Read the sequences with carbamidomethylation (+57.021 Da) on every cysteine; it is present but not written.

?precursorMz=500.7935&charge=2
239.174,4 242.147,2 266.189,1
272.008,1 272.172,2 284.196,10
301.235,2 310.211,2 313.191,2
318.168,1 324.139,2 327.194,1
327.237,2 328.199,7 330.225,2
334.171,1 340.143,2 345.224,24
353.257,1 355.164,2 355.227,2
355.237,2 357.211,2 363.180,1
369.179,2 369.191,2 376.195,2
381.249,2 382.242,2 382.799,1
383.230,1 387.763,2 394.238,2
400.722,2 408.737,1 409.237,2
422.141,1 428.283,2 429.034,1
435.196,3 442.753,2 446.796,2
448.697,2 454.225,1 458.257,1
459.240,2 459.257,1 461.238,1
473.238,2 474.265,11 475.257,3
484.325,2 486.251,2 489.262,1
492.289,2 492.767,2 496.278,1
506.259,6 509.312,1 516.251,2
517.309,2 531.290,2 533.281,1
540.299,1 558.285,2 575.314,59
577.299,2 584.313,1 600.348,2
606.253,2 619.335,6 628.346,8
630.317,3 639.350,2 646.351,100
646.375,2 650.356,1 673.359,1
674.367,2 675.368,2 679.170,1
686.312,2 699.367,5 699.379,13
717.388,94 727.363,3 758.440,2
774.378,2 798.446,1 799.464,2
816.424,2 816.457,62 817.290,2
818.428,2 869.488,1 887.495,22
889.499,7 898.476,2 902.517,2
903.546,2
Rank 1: LAVAATELGR
Reliability: confident
Other candidates: none
Modifications: none
Molecular formula: C43H77N13O14
Calculated monoisotopic mass: 999.5713 Da
Mass error: +1.2 ppm
Share of listed intensity explained: 72%
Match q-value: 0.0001
Labelled peaks: 345.224 -> y3 +LGR, 474.265 -> y4 +E, 575.314 -> y5 +T, 646.351 -> y6 +A, 717.388 -> y7 +A, 816.457 -> y8 +V, 887.495 -> y9 +A, 284.196 -> b3 +LAV, 355.237 -> b4 +A, 328.199 -> y3-NH3, 558.285 -> y5-NH3, 628.346 -> y6-H2O, 699.379 -> y7-H2O, 798.446 -> y8-H2O, 869.488 -> y9-H2O, 266.189 -> b3-H2O, 509.312 -> b6-H2O, 327.237 -> a4, 242.147 -> internal-AVA

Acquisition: This one is from Caulobacter vibrioides NA1000. Digestion: trypsin. For these measurements the instrument was timsTOF Pro.